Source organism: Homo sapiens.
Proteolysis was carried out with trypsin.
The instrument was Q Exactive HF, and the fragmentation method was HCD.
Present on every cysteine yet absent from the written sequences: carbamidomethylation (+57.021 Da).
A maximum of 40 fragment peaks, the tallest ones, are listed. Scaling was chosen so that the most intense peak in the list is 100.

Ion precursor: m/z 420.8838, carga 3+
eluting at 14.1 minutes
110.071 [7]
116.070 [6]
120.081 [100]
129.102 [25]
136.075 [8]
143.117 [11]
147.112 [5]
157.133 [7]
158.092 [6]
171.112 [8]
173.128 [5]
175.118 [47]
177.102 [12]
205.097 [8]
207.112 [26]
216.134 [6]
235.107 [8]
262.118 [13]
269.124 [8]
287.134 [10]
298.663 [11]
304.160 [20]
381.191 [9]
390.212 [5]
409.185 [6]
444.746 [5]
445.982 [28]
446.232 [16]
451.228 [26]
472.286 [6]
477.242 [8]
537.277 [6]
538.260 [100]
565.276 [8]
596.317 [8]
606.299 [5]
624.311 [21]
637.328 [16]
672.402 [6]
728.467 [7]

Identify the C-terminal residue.
That is arginine (R).

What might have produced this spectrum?
SKGFGFVSFER, probability 98%

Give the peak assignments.
120.081 is imm(F) | 158.092 is y1-NH3 | 175.118 is y1 | 177.102 is int(GF-CO) | 205.097 is int(GF) | 207.112 is int(SF-CO) | 216.134 is b2 | 235.107 is int(SF) | 262.118 is int(GFG) | 287.134 is y2-NH3 | 304.160 is y2 | 390.212 is int(KGFG) | 409.185 is int(GFGF) | 451.228 is y3 | 477.242 is b5 | 538.260 is y4 | 596.317 is a6 | 606.299 is b6-H2O | 624.311 is b6 | 637.328 is y5

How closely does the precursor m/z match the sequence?
Calculation gives m/z 420.8839, hence an error of -0.2 ppm.